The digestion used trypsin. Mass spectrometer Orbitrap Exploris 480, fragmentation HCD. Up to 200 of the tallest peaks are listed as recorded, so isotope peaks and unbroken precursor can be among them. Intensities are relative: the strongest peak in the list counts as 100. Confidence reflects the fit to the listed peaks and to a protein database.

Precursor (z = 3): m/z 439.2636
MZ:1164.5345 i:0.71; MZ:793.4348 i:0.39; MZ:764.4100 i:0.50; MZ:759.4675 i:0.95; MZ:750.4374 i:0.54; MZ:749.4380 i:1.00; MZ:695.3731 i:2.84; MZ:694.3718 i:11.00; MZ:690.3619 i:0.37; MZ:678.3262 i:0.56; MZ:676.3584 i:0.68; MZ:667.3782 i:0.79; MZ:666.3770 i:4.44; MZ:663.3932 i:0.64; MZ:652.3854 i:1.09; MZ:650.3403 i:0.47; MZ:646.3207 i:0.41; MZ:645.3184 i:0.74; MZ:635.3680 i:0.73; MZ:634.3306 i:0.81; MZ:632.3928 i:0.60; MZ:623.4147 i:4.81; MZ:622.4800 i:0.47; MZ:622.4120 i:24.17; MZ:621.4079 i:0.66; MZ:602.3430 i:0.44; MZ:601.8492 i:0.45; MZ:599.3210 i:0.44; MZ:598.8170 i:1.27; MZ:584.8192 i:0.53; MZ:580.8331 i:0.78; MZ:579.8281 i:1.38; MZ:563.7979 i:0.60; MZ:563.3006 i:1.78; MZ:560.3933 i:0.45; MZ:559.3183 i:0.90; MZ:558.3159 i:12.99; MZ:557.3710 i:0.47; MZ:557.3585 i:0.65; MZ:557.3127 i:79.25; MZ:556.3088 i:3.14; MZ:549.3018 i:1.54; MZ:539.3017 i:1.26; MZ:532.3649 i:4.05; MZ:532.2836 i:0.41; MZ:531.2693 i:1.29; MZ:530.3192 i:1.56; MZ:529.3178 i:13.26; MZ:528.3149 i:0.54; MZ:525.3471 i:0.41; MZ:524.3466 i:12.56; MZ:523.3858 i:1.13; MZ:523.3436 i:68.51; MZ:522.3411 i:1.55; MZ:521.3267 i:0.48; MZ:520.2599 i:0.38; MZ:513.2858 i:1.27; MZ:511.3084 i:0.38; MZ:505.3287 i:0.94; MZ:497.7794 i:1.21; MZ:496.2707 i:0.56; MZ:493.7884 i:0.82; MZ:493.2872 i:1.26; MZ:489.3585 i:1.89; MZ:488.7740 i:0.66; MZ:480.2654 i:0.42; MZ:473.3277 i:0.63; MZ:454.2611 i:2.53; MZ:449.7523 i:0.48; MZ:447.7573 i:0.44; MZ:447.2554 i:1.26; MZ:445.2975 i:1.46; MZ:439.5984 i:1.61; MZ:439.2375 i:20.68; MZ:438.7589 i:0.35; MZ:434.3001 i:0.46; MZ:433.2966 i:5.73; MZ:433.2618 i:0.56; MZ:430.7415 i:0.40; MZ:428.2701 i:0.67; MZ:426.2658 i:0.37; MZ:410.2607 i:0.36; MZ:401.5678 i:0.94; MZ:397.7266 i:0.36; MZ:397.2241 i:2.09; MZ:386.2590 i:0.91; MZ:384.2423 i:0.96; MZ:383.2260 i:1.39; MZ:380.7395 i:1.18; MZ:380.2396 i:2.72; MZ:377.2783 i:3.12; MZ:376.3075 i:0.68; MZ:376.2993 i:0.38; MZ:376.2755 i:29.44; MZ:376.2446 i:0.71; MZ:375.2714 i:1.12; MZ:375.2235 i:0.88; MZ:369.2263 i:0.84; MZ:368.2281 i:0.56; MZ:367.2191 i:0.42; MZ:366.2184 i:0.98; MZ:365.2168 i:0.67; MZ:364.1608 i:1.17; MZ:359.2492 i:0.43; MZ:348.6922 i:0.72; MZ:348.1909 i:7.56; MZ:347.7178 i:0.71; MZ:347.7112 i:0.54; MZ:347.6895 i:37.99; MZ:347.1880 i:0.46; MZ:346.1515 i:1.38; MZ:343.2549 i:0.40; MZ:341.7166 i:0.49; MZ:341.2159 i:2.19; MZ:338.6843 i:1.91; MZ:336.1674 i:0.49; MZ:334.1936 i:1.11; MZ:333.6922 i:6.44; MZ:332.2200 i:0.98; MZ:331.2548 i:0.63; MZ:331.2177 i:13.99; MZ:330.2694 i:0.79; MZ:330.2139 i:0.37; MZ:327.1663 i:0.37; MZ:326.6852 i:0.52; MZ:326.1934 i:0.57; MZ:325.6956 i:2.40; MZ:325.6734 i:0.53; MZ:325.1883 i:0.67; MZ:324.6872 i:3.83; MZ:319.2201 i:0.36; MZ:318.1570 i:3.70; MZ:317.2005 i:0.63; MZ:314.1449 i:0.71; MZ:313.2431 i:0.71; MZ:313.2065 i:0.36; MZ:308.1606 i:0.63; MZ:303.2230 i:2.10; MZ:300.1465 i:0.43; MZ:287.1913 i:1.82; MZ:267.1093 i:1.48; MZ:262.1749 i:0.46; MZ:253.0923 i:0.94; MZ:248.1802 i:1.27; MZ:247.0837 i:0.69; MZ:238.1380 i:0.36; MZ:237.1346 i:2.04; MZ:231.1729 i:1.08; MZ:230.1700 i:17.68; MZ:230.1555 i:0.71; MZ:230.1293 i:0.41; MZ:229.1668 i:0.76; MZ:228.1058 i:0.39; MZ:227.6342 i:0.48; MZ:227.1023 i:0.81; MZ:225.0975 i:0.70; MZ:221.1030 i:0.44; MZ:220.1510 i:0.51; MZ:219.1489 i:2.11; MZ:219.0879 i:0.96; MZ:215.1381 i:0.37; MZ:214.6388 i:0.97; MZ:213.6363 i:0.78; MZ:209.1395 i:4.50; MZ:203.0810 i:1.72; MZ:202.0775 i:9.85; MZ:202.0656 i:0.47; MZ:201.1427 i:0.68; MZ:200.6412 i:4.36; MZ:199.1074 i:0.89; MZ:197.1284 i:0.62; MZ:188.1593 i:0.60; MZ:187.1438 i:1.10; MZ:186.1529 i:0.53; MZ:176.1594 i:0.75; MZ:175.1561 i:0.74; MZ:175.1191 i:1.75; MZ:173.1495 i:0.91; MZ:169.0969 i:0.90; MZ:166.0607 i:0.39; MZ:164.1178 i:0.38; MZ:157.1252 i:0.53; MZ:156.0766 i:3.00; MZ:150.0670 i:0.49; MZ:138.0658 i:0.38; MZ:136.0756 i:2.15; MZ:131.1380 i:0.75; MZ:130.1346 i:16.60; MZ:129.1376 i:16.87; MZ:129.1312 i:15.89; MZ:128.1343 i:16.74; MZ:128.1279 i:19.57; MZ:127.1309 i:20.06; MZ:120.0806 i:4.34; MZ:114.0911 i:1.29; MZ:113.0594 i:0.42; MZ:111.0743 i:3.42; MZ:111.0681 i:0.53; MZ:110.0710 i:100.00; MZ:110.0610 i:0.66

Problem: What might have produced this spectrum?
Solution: (tmt)-TPEHVFK(tmt) (prob. 95%)

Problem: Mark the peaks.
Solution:
y1: 376.2755
y2: 523.3436
y2(2+): 262.1749
y3: 622.4120
y4: 759.4675
y4(2+): 380.2396
y6(2+): 493.2872
b1: 331.2177
b2: 428.2701
b3: 557.3127
b4: 694.3718
b4(2+): 347.6895
b5: 793.4348
b5(2+): 397.2241
y1-NH3: 359.2492
b2-H2O: 410.2607
b3-H2O: 539.3017
b4-H2O: 676.3584
b4-H2O(2+): 338.6843
a1: 303.2230
a3: 529.3178
a4: 666.3770
parent-H2O(3+): 433.2618
internal PE-CO: 199.1074
internal HV-CO: 209.1395
internal PE: 227.1023
internal HV: 237.1346
internal EH: 267.1093
internal PEH-H2O: 346.1515
internal PEH: 364.1608
immonium H: 110.0710
immonium F: 120.0806
tag ion: 230.1700
reporter: 127.1309
reporter: 128.1279
reporter: 128.1343
reporter: 129.1312
reporter: 129.1376
reporter: 130.1346
reporter: 131.1380
immonium H 13C: 111.0743
tag ion 13C: 231.1729
internal HV 13C: 238.1380
b1 13C: 332.2200
b4(2+) 13C: 348.1909
b4(2+) 13C2: 348.6922
y1 13C: 377.2783
y4(2+) 13C: 380.7395
b5(2+) 13C: 397.7266
y6(2+) 13C: 493.7884
y2 13C: 524.3466
y2 13C2: 525.3471
a3 13C: 530.3192
b3 13C: 558.3159
b3 13C2: 559.3183
y3 13C: 623.4147
a4 13C: 667.3782
b4 13C: 695.3731

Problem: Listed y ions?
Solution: y1, y2, y3, y4 and y6.

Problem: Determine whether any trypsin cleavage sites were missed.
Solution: None present.